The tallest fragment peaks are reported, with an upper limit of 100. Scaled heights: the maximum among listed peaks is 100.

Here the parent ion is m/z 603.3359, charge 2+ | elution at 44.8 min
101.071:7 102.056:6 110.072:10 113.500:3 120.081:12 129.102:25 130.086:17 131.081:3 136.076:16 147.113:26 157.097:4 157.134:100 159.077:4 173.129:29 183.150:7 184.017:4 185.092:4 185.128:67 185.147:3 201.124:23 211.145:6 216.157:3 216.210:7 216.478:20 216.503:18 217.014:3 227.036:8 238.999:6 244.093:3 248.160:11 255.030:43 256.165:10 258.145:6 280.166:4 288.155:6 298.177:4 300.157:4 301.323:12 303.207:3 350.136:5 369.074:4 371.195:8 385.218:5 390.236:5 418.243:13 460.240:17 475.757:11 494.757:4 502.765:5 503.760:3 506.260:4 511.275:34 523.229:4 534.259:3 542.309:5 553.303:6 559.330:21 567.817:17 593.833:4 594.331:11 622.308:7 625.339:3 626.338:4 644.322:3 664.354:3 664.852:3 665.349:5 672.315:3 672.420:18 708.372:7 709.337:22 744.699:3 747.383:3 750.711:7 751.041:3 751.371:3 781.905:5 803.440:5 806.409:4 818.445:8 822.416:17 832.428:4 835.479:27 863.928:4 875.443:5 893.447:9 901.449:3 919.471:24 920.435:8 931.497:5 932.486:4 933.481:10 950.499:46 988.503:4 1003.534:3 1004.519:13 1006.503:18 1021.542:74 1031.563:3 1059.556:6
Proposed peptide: ALADYIRQQK
Posterior probability: 0.99
Modifications: none; Molecular formula: C53H88N16O16; Calculated mass: 1204.6564 Da; Mass error: +0.7 ppm; Matched intensity: 56%; Cleavages seen: 9 of 9; Taxon: Mus musculus; Observed mass: 1204.657 Da
Assigned peaks: y1 at 147.113, y4 at 559.330, y5 at 672.420, y6 at 835.479, y6^2 at 418.243, y7 at 950.499, y7^2 at 475.757, y8 at 1021.542, y8^2 at 511.275, y9^2 at 567.817, b2 at 185.128, b3 at 256.165, b4 at 371.195, b5 at 534.259, b7 at 803.440, b8 at 931.497, b9 at 1059.556, y1-18 at 129.102, y1-17 at 130.086, y2-17 at 258.145, y3-18 at 385.218, y4-17 at 542.309, y6-17 at 818.445, y7-18 at 932.486, y7-17 at 933.481, y8-18 at 1003.534, y8-17 at 1004.519, y8-17^2 at 502.765, a2 at 157.134, a5 at 506.260, a9 at 1031.563, prec-18^2 at 594.331, int LAD at 300.157, int ADY at 350.136, immonium Q at 101.071, immonium Y at 136.076
Looks chimeric with: SLSPLSGTTDTK (2+, m/z 603.82): b2 at 201.124, y2 at 248.160, b3 at 288.155, y6 at 622.308, y7 at 709.337, y8 at 822.416, y9 at 919.471, y10 at 1006.503

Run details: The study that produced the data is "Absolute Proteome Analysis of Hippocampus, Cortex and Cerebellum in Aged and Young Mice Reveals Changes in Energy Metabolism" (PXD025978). organism=Mus musculus. Recorded for this sample: strain: C57BL/10J; extract: SDS lysate, MED FASP LysC and trypsin digest. Cleaved with trypsin. Fragmentation by HCD; spectra measured on Q Exactive HF.